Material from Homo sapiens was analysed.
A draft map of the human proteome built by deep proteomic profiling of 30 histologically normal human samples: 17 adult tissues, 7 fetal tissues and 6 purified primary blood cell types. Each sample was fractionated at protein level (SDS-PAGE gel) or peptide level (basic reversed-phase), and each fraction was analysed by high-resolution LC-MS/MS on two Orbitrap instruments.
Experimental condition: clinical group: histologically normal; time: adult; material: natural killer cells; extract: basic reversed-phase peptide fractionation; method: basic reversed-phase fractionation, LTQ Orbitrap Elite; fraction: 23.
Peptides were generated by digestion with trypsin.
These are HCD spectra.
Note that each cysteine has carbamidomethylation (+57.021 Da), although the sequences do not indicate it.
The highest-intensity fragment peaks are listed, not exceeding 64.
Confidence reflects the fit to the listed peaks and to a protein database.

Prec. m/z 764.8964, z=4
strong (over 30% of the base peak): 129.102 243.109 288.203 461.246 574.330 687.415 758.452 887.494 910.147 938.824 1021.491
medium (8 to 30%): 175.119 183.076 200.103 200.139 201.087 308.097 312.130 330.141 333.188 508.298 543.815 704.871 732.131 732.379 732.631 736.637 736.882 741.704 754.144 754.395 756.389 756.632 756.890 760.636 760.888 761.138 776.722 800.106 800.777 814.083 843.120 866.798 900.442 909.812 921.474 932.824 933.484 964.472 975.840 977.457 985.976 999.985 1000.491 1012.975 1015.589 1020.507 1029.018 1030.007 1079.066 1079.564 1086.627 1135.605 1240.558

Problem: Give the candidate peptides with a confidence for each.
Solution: [+43.0058]-AQSEAEKLAKERQEAEEAKEALLQASR [99%]

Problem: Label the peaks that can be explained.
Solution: {"y1": 175.12, "int. EA-H2O": 183.08, "int. QA": 200.10, "int. AK": 200.14, "int. EA": 201.09, "b2": 243.11, "b3-H2O": 312.13, "b3": 330.14, "y3": 333.19, "y4": 461.25, "y9²⁺": 508.30, "y10²⁺": 543.82, "y5": 574.33, "y6": 687.42, "b13²⁺": 756.89, "y7": 758.45, "precursor-NH3⁴⁺": 760.64, "precursor-NH3⁴⁺ M+1": 760.89, "precursor-NH3⁴⁺ M+2": 761.14, "y21³⁺": 800.11, "y22³⁺": 843.12, "y23³⁺": 866.80, "y8": 887.49, "b8": 900.44, "y24³⁺": 909.81, "y24³⁺ M+1": 910.15, "y25³⁺": 938.82, "b17-NH3²⁺": 977.46, "b17²⁺": 985.98, "b18-NH3²⁺": 1012.98, "y9": 1015.59, "b18²⁺": 1021.49, "y19²⁺": 1079.07, "y19²⁺ M+1": 1079.56, "y10": 1086.63, "y20²⁺": 1135.61}

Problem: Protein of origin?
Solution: Moesin (MSN, P26038), residues 382 to 408.